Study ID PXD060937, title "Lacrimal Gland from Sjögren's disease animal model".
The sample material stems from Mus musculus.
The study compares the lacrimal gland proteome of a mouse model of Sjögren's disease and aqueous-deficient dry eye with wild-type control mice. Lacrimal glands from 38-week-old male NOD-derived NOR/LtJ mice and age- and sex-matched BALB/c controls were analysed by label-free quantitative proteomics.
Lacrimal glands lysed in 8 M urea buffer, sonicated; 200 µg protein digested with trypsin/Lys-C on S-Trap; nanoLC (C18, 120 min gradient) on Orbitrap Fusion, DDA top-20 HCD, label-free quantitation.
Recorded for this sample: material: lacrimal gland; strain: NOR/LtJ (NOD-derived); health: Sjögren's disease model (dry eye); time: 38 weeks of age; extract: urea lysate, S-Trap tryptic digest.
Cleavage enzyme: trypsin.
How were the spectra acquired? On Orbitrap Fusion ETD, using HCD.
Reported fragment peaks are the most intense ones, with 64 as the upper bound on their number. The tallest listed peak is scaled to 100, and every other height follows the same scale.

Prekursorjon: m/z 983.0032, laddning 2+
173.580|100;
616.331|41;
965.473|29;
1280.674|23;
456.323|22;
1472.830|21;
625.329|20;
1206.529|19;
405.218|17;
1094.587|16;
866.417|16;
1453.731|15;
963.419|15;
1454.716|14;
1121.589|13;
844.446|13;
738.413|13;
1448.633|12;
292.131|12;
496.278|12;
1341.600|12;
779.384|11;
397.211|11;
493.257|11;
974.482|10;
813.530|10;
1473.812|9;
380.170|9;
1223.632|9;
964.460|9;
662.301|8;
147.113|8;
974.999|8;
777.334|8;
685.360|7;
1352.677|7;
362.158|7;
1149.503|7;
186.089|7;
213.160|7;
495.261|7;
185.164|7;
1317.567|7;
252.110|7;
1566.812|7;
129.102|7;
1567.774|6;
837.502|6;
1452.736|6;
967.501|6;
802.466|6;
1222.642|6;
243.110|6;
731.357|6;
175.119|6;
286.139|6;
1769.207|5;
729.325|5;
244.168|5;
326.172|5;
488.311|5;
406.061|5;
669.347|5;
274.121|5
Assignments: y1 at 175.119, y6 at 616.331, y7 at 731.357, y8 at 844.446, y10 at 1094.587, y11 at 1280.674, b6 at 685.360, b9 at 1121.589, b3-H2O at 326.172, b8-NH3 at 967.501
Matches: {"ETLQNVWIHLDGPGVMR": "90%"}
Modified residues: none
Chemical formula: C87H137N25O25S
Calculated monoisotopic mass: 1963.9938 Da
Intensity explained: 18%
Backbone bonds with an ion: 6 of 16
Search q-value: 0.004